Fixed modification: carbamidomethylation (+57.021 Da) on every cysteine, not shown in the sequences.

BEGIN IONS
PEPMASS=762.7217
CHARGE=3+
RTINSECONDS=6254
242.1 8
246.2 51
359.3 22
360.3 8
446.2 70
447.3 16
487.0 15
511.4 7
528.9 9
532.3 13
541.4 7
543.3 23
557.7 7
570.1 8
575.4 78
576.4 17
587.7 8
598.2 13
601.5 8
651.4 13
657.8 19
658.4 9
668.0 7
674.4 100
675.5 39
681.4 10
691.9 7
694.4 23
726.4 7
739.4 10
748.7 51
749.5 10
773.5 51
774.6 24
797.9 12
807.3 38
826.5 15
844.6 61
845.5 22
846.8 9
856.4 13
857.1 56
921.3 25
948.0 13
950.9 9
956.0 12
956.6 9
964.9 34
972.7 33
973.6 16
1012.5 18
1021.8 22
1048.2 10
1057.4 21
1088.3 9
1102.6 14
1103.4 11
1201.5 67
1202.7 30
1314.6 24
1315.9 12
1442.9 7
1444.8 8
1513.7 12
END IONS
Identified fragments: 246.2 y2+ +AR | 359.3 y3+ +I | 446.2 y4+ +S | 575.4 y5+ +E | 674.4 y6+ +V | 773.5 y7+ +V | 844.6 y8+ +A | 972.7 y9+ +Q | 487.0 y9++ | 543.3 y10++ +I | 948.0 y17++ | 681.4 b6+ | 1102.6 b9+ +YEE | 1201.5 b10+ +V | 601.5 b10++ | 1314.6 b11+ +I | 1513.7 b13+ +QA | 807.3 b14++ +V | 856.4 b15++ +V | 921.3 b16++ +E | 964.9 b17++ +S | 748.7 b13-H2O++ | 797.9 b14-H2O++ | 657.8 y12++ or b11++ | 826.5 b7-H2O+ or y8-H2O+ | 447.3 y4+ M+1 | 576.4 y5+ M+1 | 675.5 y6+ M+1 | 774.6 y7+ M+1 | 845.5 y8+ M+1 | 1103.4 b9+ M+1 | 1202.7 b10+ M+1
Possible peptides:
#1 LYDTTSYEEVIQAVVESIAR: 99%
PTMs: none | Formula: C101H160N24O36 | Error: +0.2 ppm | Bonds covered: 12 of 19 | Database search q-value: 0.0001 | Source protein: Uncharacterized protein (Tb07.13M20.300, Q57YB5) | Location: 413-432 | Taxon: Trypanosoma brucei | Precursor neutral mass: 2285.143 Da | Order not fixed by the main ion series: L1-D3, T4-S6, Y7-E9, A19-R20

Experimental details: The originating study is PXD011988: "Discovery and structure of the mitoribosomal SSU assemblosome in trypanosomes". The sample is from Trypanosoma brucei brucei TREU927. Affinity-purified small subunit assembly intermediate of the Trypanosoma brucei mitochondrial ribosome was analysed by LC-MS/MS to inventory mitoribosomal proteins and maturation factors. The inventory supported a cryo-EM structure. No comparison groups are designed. Conditions of this sample: strain: TREU927; material: affinity-purified mitoribosomal small subunit assembly intermediate. Proteolytic enzyme: trypsin. Measured on LTQ Orbitrap Elite. Fragment m/z values are accurate only to about 0.5.